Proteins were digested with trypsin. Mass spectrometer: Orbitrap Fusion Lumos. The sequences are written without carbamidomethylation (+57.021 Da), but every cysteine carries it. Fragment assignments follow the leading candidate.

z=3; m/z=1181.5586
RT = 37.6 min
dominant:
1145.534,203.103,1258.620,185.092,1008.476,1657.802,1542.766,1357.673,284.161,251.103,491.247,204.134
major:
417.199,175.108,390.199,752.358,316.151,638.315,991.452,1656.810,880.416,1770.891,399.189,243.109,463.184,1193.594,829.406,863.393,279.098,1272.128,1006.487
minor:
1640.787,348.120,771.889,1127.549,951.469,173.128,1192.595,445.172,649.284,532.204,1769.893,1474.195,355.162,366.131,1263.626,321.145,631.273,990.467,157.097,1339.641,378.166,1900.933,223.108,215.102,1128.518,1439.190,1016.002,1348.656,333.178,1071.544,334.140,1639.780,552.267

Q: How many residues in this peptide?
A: It contains 32 residues.

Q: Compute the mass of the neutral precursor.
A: A neutral mass of 3541.654 Da follows from (m/z − 1.00728) × 3.

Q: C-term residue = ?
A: Lysine, symbol K.

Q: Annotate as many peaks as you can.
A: 204.134: y2 +GK, 333.178: y3 +E, 390.199: y4 +G, 491.247: y5 +T, 638.315: y6 +F, 752.358: y7 +N, 880.416: y8 +Q, 1008.476: y9 +Q, 1145.534: y10 +H, 1258.620: y11 +L, 1542.766: y14 +GQV, 771.889: y14++, 1656.810: y15 +N, 1769.893: y16 +L, 1900.933: y17 +M, 1071.544: y19++ +IQ, 1192.595: y21++ +NQ, 203.103: b2 +TT, 417.199: b4 +VD, 316.151: y3-NH3, 863.393: y8-NH3, 990.467: y9-H2O, 991.452: y9-NH3, 1128.518: y10-NH3, 1639.780: y15-NH3, 1006.487: y18-NH3++, 1348.656: y25-NH3++, 185.092: b2-H2O, 284.161: b3-H2O, 399.189: b4-H2O, 649.284: b6-H2O, 175.108: a2, 215.102: VD internal, 223.108: YS-CO internal, 243.109: NQ internal, 251.103: YS internal, 279.098: DY internal, 348.120: DYS-H2O internal, 366.131: DYS internal, 378.166: VDY internal, 1640.787: y15-NH3 isotope, 1657.802: y15 isotope, 1770.891: y16 isotope

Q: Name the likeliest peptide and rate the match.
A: TTVDYSYGNSANQIQMLNGQVLHQQNFTGEGK
Reliability: secure